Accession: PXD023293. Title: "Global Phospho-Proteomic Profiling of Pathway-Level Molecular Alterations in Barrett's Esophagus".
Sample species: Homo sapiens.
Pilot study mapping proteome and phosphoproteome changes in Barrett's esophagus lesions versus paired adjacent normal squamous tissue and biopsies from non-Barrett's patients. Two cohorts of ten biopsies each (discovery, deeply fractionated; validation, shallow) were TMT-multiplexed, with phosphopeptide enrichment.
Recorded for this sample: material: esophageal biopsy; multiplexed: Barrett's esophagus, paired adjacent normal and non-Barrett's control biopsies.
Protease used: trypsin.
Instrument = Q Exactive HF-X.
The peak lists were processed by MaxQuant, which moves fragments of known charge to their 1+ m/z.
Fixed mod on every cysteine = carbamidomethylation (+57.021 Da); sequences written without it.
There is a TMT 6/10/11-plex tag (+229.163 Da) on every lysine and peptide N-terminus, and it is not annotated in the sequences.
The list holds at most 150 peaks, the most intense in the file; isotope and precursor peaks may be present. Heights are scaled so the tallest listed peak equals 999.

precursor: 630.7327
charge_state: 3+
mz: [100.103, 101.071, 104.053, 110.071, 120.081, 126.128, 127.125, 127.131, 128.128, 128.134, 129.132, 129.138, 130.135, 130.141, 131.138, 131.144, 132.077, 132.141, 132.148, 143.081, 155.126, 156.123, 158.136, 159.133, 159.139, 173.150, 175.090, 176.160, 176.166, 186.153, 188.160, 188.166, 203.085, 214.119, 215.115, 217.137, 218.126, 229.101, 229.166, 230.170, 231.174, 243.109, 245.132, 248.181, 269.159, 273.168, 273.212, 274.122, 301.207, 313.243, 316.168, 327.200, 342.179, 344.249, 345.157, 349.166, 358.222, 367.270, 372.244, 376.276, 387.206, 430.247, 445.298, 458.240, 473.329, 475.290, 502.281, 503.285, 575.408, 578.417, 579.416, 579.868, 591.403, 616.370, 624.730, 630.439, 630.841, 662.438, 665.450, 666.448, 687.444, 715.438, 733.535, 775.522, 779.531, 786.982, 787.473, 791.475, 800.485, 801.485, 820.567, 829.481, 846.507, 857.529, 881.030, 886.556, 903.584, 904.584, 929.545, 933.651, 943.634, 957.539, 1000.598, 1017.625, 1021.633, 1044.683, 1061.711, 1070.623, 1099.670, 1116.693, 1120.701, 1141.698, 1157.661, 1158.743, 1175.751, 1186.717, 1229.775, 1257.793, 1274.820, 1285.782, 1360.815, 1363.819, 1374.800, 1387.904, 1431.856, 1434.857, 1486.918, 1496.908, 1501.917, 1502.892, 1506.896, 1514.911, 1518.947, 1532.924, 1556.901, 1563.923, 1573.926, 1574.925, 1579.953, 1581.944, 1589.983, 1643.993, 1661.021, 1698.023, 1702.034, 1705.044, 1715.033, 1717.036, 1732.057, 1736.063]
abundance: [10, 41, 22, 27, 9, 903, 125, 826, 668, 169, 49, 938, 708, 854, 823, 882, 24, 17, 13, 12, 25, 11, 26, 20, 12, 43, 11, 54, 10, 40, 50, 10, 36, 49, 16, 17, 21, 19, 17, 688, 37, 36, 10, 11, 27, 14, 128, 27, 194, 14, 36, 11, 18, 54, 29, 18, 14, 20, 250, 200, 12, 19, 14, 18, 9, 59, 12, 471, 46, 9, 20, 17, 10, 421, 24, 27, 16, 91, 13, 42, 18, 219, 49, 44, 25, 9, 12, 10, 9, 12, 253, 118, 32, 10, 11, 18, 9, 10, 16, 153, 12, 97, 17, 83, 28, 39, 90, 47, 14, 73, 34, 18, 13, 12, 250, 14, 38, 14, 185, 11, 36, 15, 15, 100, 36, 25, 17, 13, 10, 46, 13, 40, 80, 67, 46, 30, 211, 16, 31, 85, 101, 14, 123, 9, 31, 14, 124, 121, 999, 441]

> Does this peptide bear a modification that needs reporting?
No modification to report.

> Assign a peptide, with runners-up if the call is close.
- AAMIVNQLSKK 0.99

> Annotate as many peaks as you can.
y1	376.276
y2	733.535
y2^2	367.270
y3	820.567
y4	933.651
y5	1061.711
y6	1175.751
y7	1274.820
y8	1387.904
y9	1518.947
y10	1589.983
b1	301.207
b2	372.244
b3	503.285
b4	616.370
b5	715.438
b6	829.481
b7	957.539
b8	1070.623
b9	1157.661
b10	1514.911
y5-NH3	1044.683
y6-NH3^2	579.868
y7-NH3	1257.793
y9-NH3	1501.917
y10-NH3^2	786.982
b10-H2O	1496.908
a1	273.212
a2	344.249
a3	475.290
a5	687.444
a6	801.485
a7	929.545
a10	1486.918
precursor-H2O^3	624.730
internal AM-CO	175.090
internal AM	203.085
internal VN	214.119
internal NQ-CO	215.115
internal MI-CO	217.137
internal NQ	243.109
internal MI	245.132
internal AMI	316.168
internal IVN	327.200
internal VNQ	342.179
internal SK	445.298
internal MIVN	458.240
immonium Q	101.071
immonium M	104.053
intact tag	230.170
tag reporter	126.128
tag reporter	127.125
tag reporter	127.131
tag reporter	128.128
tag reporter	128.134
tag reporter	129.132
tag reporter	129.138
tag reporter	130.135
tag reporter	130.141
tag reporter	131.138
tag reporter	131.144
tag reporter iso1	132.141
tag reporter iso1	132.148
intact tag iso1	231.174